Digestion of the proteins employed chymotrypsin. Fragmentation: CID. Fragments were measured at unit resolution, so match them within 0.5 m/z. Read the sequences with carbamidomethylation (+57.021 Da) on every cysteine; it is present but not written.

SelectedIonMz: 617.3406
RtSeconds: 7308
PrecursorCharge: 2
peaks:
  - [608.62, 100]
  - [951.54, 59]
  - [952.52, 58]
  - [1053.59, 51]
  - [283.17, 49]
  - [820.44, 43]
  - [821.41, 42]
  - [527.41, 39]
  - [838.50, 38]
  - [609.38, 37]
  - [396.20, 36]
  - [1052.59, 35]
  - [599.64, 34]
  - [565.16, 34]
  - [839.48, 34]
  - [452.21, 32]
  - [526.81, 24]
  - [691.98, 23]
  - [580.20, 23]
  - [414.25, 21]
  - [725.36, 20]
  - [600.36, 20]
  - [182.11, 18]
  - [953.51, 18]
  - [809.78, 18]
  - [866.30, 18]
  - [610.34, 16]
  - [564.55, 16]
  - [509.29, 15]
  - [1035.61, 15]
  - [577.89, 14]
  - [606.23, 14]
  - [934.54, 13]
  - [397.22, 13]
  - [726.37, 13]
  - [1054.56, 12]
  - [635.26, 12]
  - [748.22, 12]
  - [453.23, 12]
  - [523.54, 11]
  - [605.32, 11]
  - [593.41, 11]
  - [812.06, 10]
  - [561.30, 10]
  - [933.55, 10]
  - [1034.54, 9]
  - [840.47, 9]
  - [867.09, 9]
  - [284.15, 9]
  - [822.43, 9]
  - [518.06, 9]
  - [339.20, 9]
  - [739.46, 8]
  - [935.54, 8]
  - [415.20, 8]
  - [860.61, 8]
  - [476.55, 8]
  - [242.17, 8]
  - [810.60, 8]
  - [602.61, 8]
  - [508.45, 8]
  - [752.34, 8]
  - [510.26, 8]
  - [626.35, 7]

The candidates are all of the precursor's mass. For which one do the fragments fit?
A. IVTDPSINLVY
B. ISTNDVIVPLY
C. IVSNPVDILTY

Answer: C (IVSNPVDILTY).

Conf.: 0.99
Peak annotations: y1 182.11 | y2 283.17 | y3 396.20 | b4 414.25 | b4+i 415.20 | y4 509.29 | b6-NH3 593.41 | p-H2O(2+) 608.62 | b7 725.36 | y7 820.44 | b8 838.50 | b9-H2O 933.55 | y8 or b9-NH3 934.54 | b9 951.54 | b10-H2O 1034.54 | b10-NH3 1035.61 | b10 1052.59